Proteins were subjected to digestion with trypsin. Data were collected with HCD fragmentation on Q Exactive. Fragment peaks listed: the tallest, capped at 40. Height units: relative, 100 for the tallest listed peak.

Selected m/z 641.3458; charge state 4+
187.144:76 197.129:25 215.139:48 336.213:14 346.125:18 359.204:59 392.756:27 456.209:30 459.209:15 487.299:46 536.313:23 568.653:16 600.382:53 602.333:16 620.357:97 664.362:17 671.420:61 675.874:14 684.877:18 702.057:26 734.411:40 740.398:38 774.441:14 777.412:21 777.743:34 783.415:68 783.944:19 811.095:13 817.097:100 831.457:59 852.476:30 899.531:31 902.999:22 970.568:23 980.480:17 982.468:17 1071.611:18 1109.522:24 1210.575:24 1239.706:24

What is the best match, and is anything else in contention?
ITEDLWTHVVEPATADLALKPSR 99%

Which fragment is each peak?
187.144 a2
197.129 b2-H2O
215.139 b2
336.213 y6++
346.125 TED internal
359.204 y3
392.756 y7++
456.209 PATAD internal
459.209 b4
487.299 y4
536.313 y10++
568.653 y16+++
600.382 y5
602.333 y17+++
620.357 y12++
664.362 y18+++
671.420 y6
675.874 y13-H2O++
684.877 y13++
702.057 y19+++
734.411 y14++
740.398 y20+++
783.415 y21+++
783.944 y15++
817.097 y22+++
852.476 y16++
899.531 y8
902.999 y17++
970.568 y9
1071.611 y10
1239.706 y12

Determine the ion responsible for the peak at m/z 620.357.
The ion at m/z 620.357 is y12++, corresponding to the last 12 residues (PATADLALKPSR), charge 2+.

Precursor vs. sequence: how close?
The error is +2.0 ppm, given a calculated m/z of 641.3445.